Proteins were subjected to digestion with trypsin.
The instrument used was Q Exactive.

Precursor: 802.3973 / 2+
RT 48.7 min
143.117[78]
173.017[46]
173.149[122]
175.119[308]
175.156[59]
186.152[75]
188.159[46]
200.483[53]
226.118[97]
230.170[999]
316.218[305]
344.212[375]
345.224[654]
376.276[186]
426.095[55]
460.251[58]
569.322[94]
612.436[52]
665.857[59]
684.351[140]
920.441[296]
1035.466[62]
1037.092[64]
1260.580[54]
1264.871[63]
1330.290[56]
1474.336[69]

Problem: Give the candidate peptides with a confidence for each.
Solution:
1. (tmt)-NPQN(deam)SSQSADGLR - 0.99

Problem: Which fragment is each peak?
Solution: y1 +R 175.119; y3 +GL 345.224; y4 +D 460.251; y9 920.441; y10 +N(deam) 1035.466; y12 +PQ 1260.580; b1 +(tmt)-N 344.212; b3 +PQ 569.322; b4 +N(deam) 684.351; a1 316.218; PQ internal 226.118; cleaved tag 230.170